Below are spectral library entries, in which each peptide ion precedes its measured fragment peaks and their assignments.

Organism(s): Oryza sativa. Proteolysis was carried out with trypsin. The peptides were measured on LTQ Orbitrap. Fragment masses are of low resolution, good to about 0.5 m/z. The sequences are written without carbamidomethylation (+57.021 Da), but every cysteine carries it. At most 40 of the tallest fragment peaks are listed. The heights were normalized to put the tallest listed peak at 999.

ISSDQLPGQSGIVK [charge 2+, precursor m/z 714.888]
403.2	17	b4
416.3	16	y4
427.3	15	?
444.3	18	?
478.2	16	?
495.2	21	?
496.2	35	?
503.4	42	y5
513.2	59	b5-18
514.2	28	?
531.3	61	b5
591.2	18	?
599.5	84	?
600.5	20	?
606.0	31	y12-18^2
608.3	36	?
609.3	42	?
615.1	19	?
616.3	28	a6
626.3	81	b6-18
627.3	53	?
628.1	16	?
644.2	199	b6
645.3	24	b6 isotope
658.4	18	?
688.5	24	y7
696.9	94	?
697.7	27	?
767.4	29	y8-18
768.5	15	?
785.4	999	y8
786.5	118	y8 isotope
884.4	21	?
898.5	139	y9
899.5	22	y9 isotope
926.5	24	b9
1013.4	16	b10
1026.6	47	y10
1183.4	21	?
1282.5	34	b13
Confidence in the match: secure, 99%

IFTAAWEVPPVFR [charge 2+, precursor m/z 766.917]
322.3	42	y2
486.1	32	b5-18
504.3	42	b5
518.4	30	y4
615.4	999	y5
616.3	32	y5 isotope
617.2	38	?
636.8	22	y11^2
640.2	13	?
652.3	17	?
662.3	17	?
670.4	19	?
672.2	71	b6-18
690.2	100	b6
691.3	14	b6 isotope
711.2	13	?
714.5	230	y6
749.2	13	?
753.3	38	?
801.3	57	b7-18
805.2	17	?
819.3	99	b7
821.7	25	?
837.3	16	?
843.4	226	y7
873.3	16	?
882.4	48	?
890.2	36	?
900.3	291	b8-18
918.4	448	b8
919.5	14	b8 isotope
971.2	15	?
971.9	25	?
1008.5	36	?
1015.4	29	b9
1029.5	183	y8
1100.6	40	y9
1211.5	76	b11
1272.6	24	y11
1358.7	13	b12
Confidence in the match: secure, 99%

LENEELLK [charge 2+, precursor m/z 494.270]
147.1	11	y1
152.2	15	?
197.1	16	?
215.2	146	a2
243.0	211	b2
244.0	14	?
260.2	21	y2
329.2	21	a3
357.1	15	?
373.3	29	y3
387.1	10	?
437.6	12	?
458.3	13	?
469.2	12	?
476.5	42	?
484.5	15	?
485.3	87	?
486.0	47	?
597.4	12	?
615.1	11	?
631.4	54	y5
711.2	15	?
727.5	10	?
728.3	36	?
745.3	999	y6
746.5	72	y6 isotope
823.4	18	?
824.2	38	b7-17
841.3	41	b7
842.4	12	b7 isotope
856.4	12	?
874.4	97	y7
884.4	21	?
885.3	38	?
Confidence in the match: secure, 99%

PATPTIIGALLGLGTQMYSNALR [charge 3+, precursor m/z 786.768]
359.5	96	y3
473.4	210	y4
483.1	77	?
525.0	91	b11^2
560.2	210	y5
562.3	83	?
581.2	87	b6
688.9	95	b15^2
694.5	140	b7
723.6	208	y6
724.5	109	y6 isotope
741.0	83	?
743.9	263	b16-18^2
752.8	82	b16^2
768.5	144	?
774.9	811	?
775.8	98	?
818.6	198	b17^2
854.4	110	y7
859.0	110	?
900.2	212	b18^2
935.3	159	?
941.1	84	?
943.6	131	b19^2
991.9	77	?
1027.1	91	b21-18^2
1036.2	999	b21^2
1048.5	225	b11
1078.1	79	?
1083.7	228	y9 or b22-18^2
1088.5	79	?
1092.3	300	?
1092.9	272	b22^2
1105.8	95	b12
1122.3	77	?
1140.5	168	y10
1152.3	86	?
1218.4	226	?
1219.3	143	?
1264.9	77	?
Confidence in the match: secure, 99%